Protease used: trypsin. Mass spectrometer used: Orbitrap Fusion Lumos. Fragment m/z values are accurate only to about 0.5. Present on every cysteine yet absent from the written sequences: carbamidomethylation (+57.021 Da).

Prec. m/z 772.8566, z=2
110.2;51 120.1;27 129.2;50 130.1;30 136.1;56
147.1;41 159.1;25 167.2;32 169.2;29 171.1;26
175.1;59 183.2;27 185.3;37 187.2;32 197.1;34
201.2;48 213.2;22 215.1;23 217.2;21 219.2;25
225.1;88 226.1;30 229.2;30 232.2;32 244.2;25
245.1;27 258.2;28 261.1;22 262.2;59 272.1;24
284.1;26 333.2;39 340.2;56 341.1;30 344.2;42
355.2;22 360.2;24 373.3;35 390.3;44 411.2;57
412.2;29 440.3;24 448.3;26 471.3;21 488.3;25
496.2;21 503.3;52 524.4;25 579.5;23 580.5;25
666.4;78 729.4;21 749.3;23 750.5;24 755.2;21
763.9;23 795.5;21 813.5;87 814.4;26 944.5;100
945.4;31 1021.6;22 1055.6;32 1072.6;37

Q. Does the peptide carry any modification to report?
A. The answer is no.

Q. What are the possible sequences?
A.
  IDDEQMFYLQSR | high

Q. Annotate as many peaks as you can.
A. 120.1 = immonium F | 136.1 = immonium Y | 175.1 = y1 | 201.2 = a2 | 229.2 = b2 | 244.2 = y2-18 | 245.1 = y2-17 | 262.2 = y2 | 344.2 = b3 | 390.3 = y3 | 503.3 = y4 | 666.4 = y5 | 763.9 = precursor-18^2+ | 813.5 = y6 | 814.4 = y6 M+1 | 944.5 = y7 | 945.4 = y7 M+1 | 1072.6 = y8

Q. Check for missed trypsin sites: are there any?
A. None were missed.

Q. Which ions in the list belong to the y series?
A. y1, y2, y3, y4, y5, y6, y7 and y8.

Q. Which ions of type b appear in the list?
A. b2 and b3.